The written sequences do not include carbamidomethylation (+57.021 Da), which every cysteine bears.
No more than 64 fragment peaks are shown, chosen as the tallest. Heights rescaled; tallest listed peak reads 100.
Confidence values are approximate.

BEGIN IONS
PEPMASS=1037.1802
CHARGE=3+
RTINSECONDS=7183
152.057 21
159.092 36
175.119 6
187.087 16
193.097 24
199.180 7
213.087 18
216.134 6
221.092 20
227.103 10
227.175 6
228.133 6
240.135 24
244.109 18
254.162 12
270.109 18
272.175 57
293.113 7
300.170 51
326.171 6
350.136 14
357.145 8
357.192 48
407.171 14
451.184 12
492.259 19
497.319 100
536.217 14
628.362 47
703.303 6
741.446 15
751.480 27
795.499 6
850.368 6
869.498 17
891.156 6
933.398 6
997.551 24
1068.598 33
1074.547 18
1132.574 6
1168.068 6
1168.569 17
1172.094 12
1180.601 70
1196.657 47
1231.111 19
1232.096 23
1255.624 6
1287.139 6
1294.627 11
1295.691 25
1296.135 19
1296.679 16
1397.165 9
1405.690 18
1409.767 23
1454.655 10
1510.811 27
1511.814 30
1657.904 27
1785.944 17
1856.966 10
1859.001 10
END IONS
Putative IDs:
1) IWGYETPDGSFAQFTNVQAQQLMPRPK (confidence 99%)
Modified residues: none
Formula: C141H209N37O41S
Error: +1.9 ppm
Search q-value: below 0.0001
Protein match: Crotonyl-CoA reductase (ccrA, Q5LXF6)
Location: 153-179
Neutral mass: 3108.519 Da
Residues whose order the peaks leave open: I1-W2, Y4-E5, P7-D8, G9-F11, N16-V17, P24-K27
Marked peaks:
497.319 → y4
628.362 → y5
741.446 → y6
869.498 → y7
997.551 → y8
1068.598 → y9
1196.657 → y10
1409.767 → y12
1510.811 → y13
1657.904 → y14
1785.944 → y15
1856.966 → y16
1074.547 → y19²⁺
1180.601 → y21²⁺
1231.111 → y22²⁺
1405.690 → y25²⁺
300.170 → b2
357.192 → b3
1172.094 → y21-NH3²⁺
1287.139 → y23-NH3²⁺
1397.165 → y25-NH3²⁺
272.175 → a2
193.097 → int GY-CO
213.087 → int PD
221.092 → int GY
228.133 → int VQ
244.109 → int WG
254.162 → int PR
270.109 → int PDG
293.113 → int YE
350.136 → int GYE
407.171 → int WGY
451.184 → int GYET
536.217 → int WGYE
159.092 → Imm-W
1511.814 → y13 iso1

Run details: Species in the dataset: Alteromonas macleodii and Ruegeria pomeroyi DSS-3. Enzyme used for proteolysis: trypsin. Acquisition instrument: Orbitrap Fusion.